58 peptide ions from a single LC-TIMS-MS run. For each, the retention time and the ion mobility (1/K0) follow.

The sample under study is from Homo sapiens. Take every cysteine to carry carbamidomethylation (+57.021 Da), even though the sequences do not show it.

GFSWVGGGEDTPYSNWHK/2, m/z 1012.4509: 65.1 min, 1/K0 1.171
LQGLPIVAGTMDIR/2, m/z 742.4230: 76.9 min, 1/K0 1.010
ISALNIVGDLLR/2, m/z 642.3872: 89.5 min, 1/K0 0.954
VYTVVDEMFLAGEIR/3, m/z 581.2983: 86.1 min, 1/K0 0.860
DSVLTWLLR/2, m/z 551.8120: 89.6 min, 1/K0 0.874
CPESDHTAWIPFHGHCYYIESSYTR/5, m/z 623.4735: 61.2 min, 1/K0 0.887
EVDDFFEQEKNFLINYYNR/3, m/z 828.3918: 86.4 min, 1/K0 0.931
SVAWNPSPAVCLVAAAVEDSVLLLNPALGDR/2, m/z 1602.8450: 95.5 min, 1/K0 1.515
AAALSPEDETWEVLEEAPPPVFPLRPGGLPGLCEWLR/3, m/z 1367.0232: 95.0 min, 1/K0 1.252
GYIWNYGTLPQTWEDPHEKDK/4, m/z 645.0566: 70.3 min, 1/K0 0.828
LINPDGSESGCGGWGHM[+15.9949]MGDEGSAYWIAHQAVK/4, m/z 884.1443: 67.8 min, 1/K0 1.042
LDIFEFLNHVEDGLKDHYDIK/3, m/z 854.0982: 91.0 min, 1/K0 0.960
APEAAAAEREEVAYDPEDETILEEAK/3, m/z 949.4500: 61.6 min, 1/K0 0.973
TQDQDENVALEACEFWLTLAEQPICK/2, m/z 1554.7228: 95.1 min, 1/K0 1.469
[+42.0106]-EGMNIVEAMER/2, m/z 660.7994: 73.8 min, 1/K0 0.941
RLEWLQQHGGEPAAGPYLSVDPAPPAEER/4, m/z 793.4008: 67.8 min, 1/K0 1.004
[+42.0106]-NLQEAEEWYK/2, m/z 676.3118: 67.6 min, 1/K0 0.942
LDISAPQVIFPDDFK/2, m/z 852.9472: 84.4 min, 1/K0 1.094
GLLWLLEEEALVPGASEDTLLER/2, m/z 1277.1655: 94.7 min, 1/K0 1.368
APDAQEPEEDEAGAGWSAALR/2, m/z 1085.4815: 57.5 min, 1/K0 1.156
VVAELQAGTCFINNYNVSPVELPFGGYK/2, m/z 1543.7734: 88.1 min, 1/K0 1.448
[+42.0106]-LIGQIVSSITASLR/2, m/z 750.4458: 92.8 min, 1/K0 1.086
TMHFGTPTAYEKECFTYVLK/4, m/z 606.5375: 65.8 min, 1/K0 0.874
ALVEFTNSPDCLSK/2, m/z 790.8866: 55.7 min, 1/K0 1.047
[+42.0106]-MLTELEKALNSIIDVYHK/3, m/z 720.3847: 93.5 min, 1/K0 0.964
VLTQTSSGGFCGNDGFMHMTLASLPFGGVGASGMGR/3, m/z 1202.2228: 87.7 min, 1/K0 1.059
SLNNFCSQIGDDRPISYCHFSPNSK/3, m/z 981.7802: 58.6 min, 1/K0 1.002
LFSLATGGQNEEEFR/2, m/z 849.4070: 62.6 min, 1/K0 1.066
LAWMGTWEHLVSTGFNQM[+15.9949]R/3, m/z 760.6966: 85.6 min, 1/K0 0.901
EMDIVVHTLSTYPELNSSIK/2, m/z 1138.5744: 76.4 min, 1/K0 1.331
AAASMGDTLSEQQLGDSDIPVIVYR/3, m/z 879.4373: 79.6 min, 1/K0 0.969
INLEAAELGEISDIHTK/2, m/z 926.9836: 67.9 min, 1/K0 1.214
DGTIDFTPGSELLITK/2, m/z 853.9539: 79.5 min, 1/K0 1.097
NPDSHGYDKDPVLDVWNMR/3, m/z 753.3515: 66.2 min, 1/K0 0.912
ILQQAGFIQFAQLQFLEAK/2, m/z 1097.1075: 90.3 min, 1/K0 1.253
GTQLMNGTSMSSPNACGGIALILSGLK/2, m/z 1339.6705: 89.1 min, 1/K0 1.352
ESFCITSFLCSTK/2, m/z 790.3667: 81.3 min, 1/K0 1.055
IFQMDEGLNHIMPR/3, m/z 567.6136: 68.3 min, 1/K0 0.870
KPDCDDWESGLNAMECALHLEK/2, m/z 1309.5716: 83.1 min, 1/K0 1.319
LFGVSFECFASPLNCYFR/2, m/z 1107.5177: 92.1 min, 1/K0 1.206
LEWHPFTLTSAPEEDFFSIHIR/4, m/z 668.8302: 86.7 min, 1/K0 0.871
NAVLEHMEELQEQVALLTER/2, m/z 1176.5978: 88.1 min, 1/K0 1.266
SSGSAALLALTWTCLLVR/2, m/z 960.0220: 94.5 min, 1/K0 1.185
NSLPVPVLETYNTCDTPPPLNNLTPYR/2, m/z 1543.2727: 86.0 min, 1/K0 1.430
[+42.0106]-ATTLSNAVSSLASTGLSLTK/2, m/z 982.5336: 87.9 min, 1/K0 1.209
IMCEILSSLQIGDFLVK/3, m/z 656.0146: 92.8 min, 1/K0 0.894
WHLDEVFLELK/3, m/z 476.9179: 81.9 min, 1/K0 0.763
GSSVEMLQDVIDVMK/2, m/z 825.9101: 88.1 min, 1/K0 1.073
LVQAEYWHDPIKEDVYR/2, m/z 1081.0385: 55.4 min, 1/K0 1.216
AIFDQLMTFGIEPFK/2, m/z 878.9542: 93.0 min, 1/K0 1.111
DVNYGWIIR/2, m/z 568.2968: 71.4 min, 1/K0 0.884
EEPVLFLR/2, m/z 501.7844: 61.9 min, 1/K0 0.834
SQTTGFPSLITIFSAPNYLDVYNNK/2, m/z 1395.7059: 94.0 min, 1/K0 1.380
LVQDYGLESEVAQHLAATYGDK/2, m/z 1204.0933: 76.3 min, 1/K0 1.393
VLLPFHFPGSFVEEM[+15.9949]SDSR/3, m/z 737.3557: 83.4 min, 1/K0 0.895
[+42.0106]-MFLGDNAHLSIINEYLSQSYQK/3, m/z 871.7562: 90.5 min, 1/K0 0.979
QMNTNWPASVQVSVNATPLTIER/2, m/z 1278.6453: 79.8 min, 1/K0 1.285
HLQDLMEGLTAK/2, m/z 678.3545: 55.9 min, 1/K0 0.961